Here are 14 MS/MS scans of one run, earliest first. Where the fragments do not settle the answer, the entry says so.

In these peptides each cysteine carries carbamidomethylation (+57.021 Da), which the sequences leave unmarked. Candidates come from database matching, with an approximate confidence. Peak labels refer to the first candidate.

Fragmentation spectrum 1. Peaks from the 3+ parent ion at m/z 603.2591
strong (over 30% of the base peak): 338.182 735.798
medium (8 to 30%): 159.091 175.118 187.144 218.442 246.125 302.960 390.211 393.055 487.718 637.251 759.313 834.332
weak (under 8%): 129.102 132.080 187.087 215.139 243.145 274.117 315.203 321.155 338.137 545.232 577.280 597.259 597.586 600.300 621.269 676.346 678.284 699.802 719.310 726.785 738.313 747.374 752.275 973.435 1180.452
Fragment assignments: 175.118 is y1, 338.182 is y2, 487.718 is y7++, 545.232 is y8++, 274.117 is b2, 719.310 is b6, 834.332 is b7, 678.284 is b11++, 735.798 is b12++, 321.155 is y2-NH3, 759.313 is y12-NH3++, 726.785 is b12-H2O++, 246.125 is a2, 597.259 is parent-H2O+++, 597.586 is parent-NH3+++, 159.091 is immonium W
Match: SWSSRDDYSRDDYR, probability 0.90
Source protein: Eukaryotic translation initiation factor 4B (EIF4B, P23588)
Taxon: Homo sapiens
Measured neutral mass: 1806.755 Da

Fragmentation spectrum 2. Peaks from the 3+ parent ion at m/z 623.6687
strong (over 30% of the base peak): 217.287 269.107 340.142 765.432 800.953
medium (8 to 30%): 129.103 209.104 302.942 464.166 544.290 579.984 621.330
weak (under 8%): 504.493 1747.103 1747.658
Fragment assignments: 765.432 is y14++, 800.953 is y15++, 579.984 is y16+++, 269.107 is b2, 340.142 is b3, 209.104 is internal HA
Match: MHAPGKGLSQSALPYRR, probability 0.60 or none of these, probability 0.40
Measured neutral mass: 1867.984 Da

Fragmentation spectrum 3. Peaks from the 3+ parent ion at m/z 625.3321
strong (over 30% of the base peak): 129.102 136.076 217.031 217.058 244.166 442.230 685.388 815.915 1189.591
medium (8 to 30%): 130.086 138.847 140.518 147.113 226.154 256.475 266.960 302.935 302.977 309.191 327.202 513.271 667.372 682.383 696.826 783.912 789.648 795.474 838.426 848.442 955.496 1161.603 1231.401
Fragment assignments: 147.113 is y1, 244.166 is y2, 685.388 is y6, 682.383 is b6, 795.474 is b7, 955.496 is b8, 1189.591 is b10, 815.915 is b14++, 129.102 is y1-H2O, 130.086 is y1-NH3, 226.154 is y2-H2O, 667.372 is y6-H2O, 1161.603 is a10, 309.191 is internal PTK-H2O, 327.202 is internal PTK, 442.230 is internal PTKD, 136.076 is immonium Y
Match: VSRPLELCYAPTKDPK, probability 0.90
Source protein: E3 ubiquitin-protein ligase RING1 (RING1, Q06587)
Taxon: Homo sapiens
Measured neutral mass: 1872.974 Da

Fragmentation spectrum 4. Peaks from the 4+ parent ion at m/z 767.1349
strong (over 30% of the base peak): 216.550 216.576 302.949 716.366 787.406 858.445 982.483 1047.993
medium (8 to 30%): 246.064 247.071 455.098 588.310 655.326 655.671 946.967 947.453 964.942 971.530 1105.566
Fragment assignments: 588.310 is y5, 716.366 is y6, 787.406 is y7, 858.445 is y8, 971.530 is y9, 946.967 is b18++, 982.483 is b19++, 655.326 is b19+++, 1047.993 is b20++
Match: VTGGMKVKADRDESSPYAAMLAAQDVAQR, probability 0.90
Source protein: Small ribosomal subunit protein uS11 (RPS14, P62263)
Taxon: Homo sapiens
Measured neutral mass: 3064.510 Da

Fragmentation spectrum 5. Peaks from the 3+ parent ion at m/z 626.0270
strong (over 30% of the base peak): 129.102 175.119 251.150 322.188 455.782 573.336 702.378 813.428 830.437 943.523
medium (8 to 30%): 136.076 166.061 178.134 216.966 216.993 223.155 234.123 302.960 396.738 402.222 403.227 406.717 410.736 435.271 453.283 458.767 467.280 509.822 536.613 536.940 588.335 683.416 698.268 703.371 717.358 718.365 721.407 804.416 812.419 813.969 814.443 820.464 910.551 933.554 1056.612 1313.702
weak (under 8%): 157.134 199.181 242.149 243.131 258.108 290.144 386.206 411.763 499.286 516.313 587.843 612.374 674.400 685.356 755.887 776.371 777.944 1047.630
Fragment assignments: 175.119 is y1, 290.144 is y2, 403.227 is y3, 516.313 is y4, 573.336 is y5, 702.378 is y6, 830.437 is y7, 943.523 is y8, 1056.612 is y9, 1313.702 is y11, 721.407 is y12++, 777.944 is y13++, 588.335 is y15+++, 251.150 is b2, 322.188 is b3, 435.271 is b4, 820.464 is b7, 410.736 is b7++, 933.554 is b8, 467.280 is b8++, 587.843 is b10++, 386.206 is y3-NH3, 499.286 is y4-NH3, 685.356 is y6-NH3, 812.419 is y7-H2O, 406.717 is y7-H2O++, 674.400 is b6-H2O, 402.222 is b7-NH3++, 458.767 is b8-NH3++, 223.155 is a2, 242.149 is internal QL, 258.108 is internal EQ
Match: LHAIKEQLIQEGLLDR, probability 0.99
Source protein: Protein deacetylase HDAC6 (HDAC6, Q9UBN7)
Taxon: Homo sapiens
Measured neutral mass: 1875.059 Da

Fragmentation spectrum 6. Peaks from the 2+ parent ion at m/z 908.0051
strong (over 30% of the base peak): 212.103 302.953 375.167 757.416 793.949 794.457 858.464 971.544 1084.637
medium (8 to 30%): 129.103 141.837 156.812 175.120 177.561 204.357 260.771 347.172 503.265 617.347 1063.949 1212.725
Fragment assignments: 175.120 is y1, 757.416 is y7, 858.464 is y8, 971.544 is y9, 1084.637 is y10, 1212.725 is y11, 793.949 is y14++, 212.103 is internal PN, 375.167 is internal PNY, 794.457 is y14++ 13C
Match: EVPNYKLITPAVVSER, probability 0.90
Source protein: Small ribosomal subunit protein eS25 (RPS25, P62851)
Taxon: Homo sapiens
Measured neutral mass: 1813.996 Da

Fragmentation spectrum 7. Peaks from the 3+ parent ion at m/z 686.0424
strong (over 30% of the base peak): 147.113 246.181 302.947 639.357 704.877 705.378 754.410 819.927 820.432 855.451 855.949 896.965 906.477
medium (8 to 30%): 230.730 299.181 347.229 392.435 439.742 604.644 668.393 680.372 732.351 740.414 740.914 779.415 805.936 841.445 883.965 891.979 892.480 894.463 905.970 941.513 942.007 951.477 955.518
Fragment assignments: 147.113 is y1, 246.181 is y2, 347.229 is y3, 779.415 is y7, 299.181 is b5++, 639.357 is b13++, 704.877 is b14++, 754.410 is b15++, 819.927 is b16++, 855.451 is b17++, 905.970 is b18++, 896.965 is b18-H2O++, 680.372 is parent-NH3+++, 705.378 is b14++ 13C, 820.432 is b16++ 13C, 855.949 is b17++ 13C, 906.477 is b18++ 13C
Match: GRLNRLPAAGVGDMVMATVK, probability 0.90
Source protein: Large ribosomal subunit protein uL14 (RPL23, P62829)
Taxon: Homo sapiens
Measured neutral mass: 2055.105 Da

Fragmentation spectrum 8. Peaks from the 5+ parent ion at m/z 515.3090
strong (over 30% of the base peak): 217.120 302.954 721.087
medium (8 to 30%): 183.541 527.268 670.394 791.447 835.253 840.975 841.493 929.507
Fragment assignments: 929.507 is y9, 670.394 is y13++, 791.447 is y15++, 840.975 is y16++, 721.087 is y21+++
Match: GLLKPGLNVVLEGPKKAVNDVNGLK, probability 0.60 or none of these, probability 0.40
Measured neutral mass: 2571.509 Da

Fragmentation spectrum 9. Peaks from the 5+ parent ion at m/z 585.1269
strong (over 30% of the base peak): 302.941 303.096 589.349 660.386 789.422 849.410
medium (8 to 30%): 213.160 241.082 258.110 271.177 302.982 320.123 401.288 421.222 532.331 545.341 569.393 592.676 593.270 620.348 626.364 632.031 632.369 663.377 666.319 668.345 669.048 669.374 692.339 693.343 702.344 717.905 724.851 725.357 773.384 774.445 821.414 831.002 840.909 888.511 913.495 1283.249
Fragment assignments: 401.288 is y3, 532.331 is y4, 589.349 is y5, 660.386 is y6, 789.422 is y7, 717.905 is b12++, 774.445 is b13++, 831.002 is b14++, 888.511 is b15++, 592.676 is b15+++, 626.364 is b16+++, 669.048 is b17+++, 271.177 is y2-NH3, 258.110 is internal QE
Match: AVEKRFPHDKLLLLDTQQEAGMLLR, probability 0.90
Source protein: Pre-rRNA-processing protein TSR1 homolog (TSR1, Q2NL82)
Taxon: Homo sapiens
Measured neutral mass: 2920.598 Da

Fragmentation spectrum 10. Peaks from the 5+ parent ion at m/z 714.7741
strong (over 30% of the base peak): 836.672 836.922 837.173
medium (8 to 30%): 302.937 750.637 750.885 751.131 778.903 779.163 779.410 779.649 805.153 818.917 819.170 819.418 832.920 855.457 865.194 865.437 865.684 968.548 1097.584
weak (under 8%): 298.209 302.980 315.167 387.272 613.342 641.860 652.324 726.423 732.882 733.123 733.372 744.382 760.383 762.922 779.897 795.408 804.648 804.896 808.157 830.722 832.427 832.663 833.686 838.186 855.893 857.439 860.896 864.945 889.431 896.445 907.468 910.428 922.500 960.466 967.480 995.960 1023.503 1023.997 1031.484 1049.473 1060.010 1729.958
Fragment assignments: 726.423 is y5, 855.457 is y6, 968.548 is y7, 1097.584 is y8, 613.342 is y9++, 641.860 is y10++, 762.922 is y12++, 922.500 is y15++, 298.209 is b3, 1023.503 is b19++, 1023.997 is b19++ 13C
Match: LLACIASRPGQCGRADGYVLEGKELEFYLRK, probability 0.90
Source protein: Small ribosomal subunit protein eS8 (RPS8, P62241)
Taxon: Homo sapiens
Measured neutral mass: 3568.834 Da

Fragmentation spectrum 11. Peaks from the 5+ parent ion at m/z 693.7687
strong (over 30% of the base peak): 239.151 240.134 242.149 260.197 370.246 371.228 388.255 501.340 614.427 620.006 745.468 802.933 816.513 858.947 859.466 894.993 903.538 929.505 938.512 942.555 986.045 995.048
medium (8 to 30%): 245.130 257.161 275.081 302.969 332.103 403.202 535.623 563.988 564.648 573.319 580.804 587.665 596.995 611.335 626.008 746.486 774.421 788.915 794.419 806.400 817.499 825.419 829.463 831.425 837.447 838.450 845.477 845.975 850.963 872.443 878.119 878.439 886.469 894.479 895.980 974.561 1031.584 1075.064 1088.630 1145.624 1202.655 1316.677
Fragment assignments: 260.197 is y2, 388.255 is y3, 501.340 is y4, 614.427 is y5, 745.468 is y6, 816.513 is y7, 903.538 is y8, 974.561 is y9, 1031.584 is y10, 1088.630 is y11, 1145.624 is y12, 573.319 is y12++, 1202.655 is y13, 1316.677 is y14, 829.463 is b8, 942.555 is b9, 774.421 is b14++, 802.933 is b15++, 535.623 is b15+++, 859.466 is b16++, 894.993 is b17++, 596.995 is b17+++, 938.512 is b18++, 626.008 is b18+++, 995.048 is b19++, 1075.064 is b20++, 370.246 is y3-H2O, 371.228 is y3-NH3, 794.419 is b15-NH3++, 850.963 is b16-NH3++, 886.469 is b17-NH3++, 929.505 is b18-H2O++, 986.045 is b19-H2O++, 242.149 is internal IQ, 245.130 is internal ML, 257.161 is internal KQ, 275.081 is internal CN, 332.103 is internal CNG, 403.202 is internal SAML
Match: IVGHLTHALKQGEYGLASICNGGGGASAMLIQKL, probability 0.99
Source protein: Acetyl-CoA acetyltransferase, mitochondrial (ACAT1, P24752)
Taxon: Homo sapiens
Measured neutral mass: 3463.807 Da

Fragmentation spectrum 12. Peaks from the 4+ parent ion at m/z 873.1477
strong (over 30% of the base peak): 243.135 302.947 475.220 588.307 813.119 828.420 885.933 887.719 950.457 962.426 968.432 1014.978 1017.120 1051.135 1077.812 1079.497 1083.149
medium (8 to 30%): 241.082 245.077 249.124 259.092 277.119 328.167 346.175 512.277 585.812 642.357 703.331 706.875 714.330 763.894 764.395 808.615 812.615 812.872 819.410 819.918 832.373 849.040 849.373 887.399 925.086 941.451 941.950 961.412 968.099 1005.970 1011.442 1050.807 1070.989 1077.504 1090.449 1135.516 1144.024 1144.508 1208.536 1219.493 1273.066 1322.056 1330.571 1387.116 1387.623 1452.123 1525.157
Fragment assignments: 512.277 is y7++, 585.812 is y8++, 642.357 is y9++, 706.875 is y10++, 763.894 is y11++, 828.420 is y12++, 885.933 is y13++, 950.457 is y14++, 1014.978 is y15++, 1079.497 is y16++, 1144.024 is y17++, 1208.536 is y18++, 1273.066 is y19++, 849.040 is y19+++, 1330.571 is y20++, 887.399 is y20+++, 1387.116 is y21++, 925.086 is y21+++, 968.099 is y22+++, 1525.157 is y23++, 1017.120 is y23+++, 1050.807 is y24+++, 1083.149 is y25+++, 812.615 is y25++++, 243.135 is b2, 588.307 is b5, 819.410 is y12-H2O++, 819.918 is y12-NH3++, 941.451 is y14-H2O++, 941.950 is y14-NH3++, 1005.970 is y15-H2O++, 1070.989 is y16-NH3++, 1135.516 is y17-NH3++, 1322.056 is y20-NH3++, 241.082 is internal EE-H2O, 245.077 is internal DE, 249.124 is internal TF, 259.092 is internal EE, 277.119 is internal FE, 328.167 is internal PTF-H2O, 346.175 is internal PTF, 475.220 is internal EPTF, 703.331 is internal PTFEID, 764.395 is y11++ 13C, 812.872 is y25++++ 13C, 813.119 is y25++++ 13C2, 849.373 is y19+++ 13C, 968.432 is y22+++ 13C, 1051.135 is y24+++ 13C, 1387.623 is y21++ 13C
Match: LEPTFEIDEEEEEEDENELFPREYFRR, probability 0.99
Source protein: Histone acetyltransferase KAT6A (KAT6A, Q92794)
Taxon: Homo sapiens
Measured neutral mass: 3488.562 Da

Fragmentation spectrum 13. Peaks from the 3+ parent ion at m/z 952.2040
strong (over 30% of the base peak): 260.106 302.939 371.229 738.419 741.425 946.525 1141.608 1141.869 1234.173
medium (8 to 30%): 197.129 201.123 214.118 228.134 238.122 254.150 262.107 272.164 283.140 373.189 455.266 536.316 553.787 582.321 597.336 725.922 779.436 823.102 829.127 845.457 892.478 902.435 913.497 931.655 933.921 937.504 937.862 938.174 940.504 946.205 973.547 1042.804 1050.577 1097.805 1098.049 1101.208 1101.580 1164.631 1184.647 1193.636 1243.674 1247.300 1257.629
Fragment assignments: 845.457 is y8, 536.316 is y10++, 741.425 is y14++, 1050.577 is y19++, 1164.631 is y21++, 272.164 is b3, 371.229 is b4, 892.478 is b9, 779.436 is b15++, 973.547 is y18-NH3++, 1184.647 is y22-NH3++, 1234.173 is y23-NH3++, 254.150 is b3-H2O, 940.504 is b18-NH3++, 946.205 is parent-H2O+++, 946.525 is parent-NH3+++
Match: ATVVVGDLHPLRDALPELLGLEAGSRR, probability 0.90
Source protein: Ribosome biogenesis protein SLX9 homolog (SLX9, Q9NSI2)
Taxon: Homo sapiens
Measured neutral mass: 2853.590 Da

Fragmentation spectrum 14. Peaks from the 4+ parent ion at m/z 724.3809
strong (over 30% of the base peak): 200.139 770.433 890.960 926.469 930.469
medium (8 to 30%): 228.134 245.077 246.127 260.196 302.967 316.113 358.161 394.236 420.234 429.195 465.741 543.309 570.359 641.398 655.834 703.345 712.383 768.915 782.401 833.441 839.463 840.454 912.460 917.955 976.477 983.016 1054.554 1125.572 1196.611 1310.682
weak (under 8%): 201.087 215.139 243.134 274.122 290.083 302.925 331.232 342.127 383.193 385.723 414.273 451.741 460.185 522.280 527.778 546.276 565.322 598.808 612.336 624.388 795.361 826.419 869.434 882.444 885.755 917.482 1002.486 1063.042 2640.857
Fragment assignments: 260.196 is y2, 331.232 is y3, 782.401 is y7, 869.434 is y8, 926.469 is y9, 1054.554 is y10, 527.778 is y10++, 1125.572 is y11, 1196.611 is y12, 598.808 is y12++, 1310.682 is y13, 655.834 is y13++, 712.383 is y14++, 768.915 is y15++, 833.441 is y16++, 890.960 is y17++, 983.016 is y19++, 1063.042 is y20++, 228.134 is b2, 570.359 is b5, 641.398 is b6, 770.433 is b7, 385.723 is b7++, 930.469 is b8, 465.741 is b8++, 522.280 is b9++, 383.193 is y7-NH3++, 882.444 is y17-NH3++, 917.482 is y18-H2O++, 917.955 is y18-NH3++, 912.460 is b8-H2O, 200.139 is a2, 201.087 is internal AE, 215.139 is internal TI, 243.134 is internal EL, 245.077 is internal DE, 246.127 is internal CL-CO, 274.122 is internal CL, 316.113 is internal ADE, 358.161 is internal DEL, 414.273 is internal KTIA, 429.195 is internal LADE, 460.185 is internal CLAD
Match: NIKTIAECLADELINAAKGSSNSYAIK, probability 0.99
Source protein: Small ribosomal subunit protein uS7 (RPS5, P46782)
Taxon: Homo sapiens
Measured neutral mass: 2893.494 Da

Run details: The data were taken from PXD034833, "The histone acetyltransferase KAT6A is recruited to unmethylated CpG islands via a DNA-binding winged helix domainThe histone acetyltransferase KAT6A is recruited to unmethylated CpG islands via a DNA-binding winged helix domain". Origin (species): Homo sapiens. Affinity purification–mass spectrometry to identify interaction partners of the histone acetyltransferase KAT6A. FLAG-HA-tagged wild-type KAT6A, a winged helix WH1 KQ-AA DNA-binding mutant and a FLAG-HA-GFP control were stably expressed in HEK293 cells and immunoprecipitated, in biological triplicates. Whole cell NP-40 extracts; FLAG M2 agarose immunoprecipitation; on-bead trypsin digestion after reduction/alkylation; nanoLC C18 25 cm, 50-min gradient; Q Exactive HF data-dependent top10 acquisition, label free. Conditions of this sample: strain: HEK293; material: cells; extract: FLAG immunoprecipitation. Cleavage enzyme: trypsin. Acquisition details: instrument Q Exactive HF, fragmentation HCD.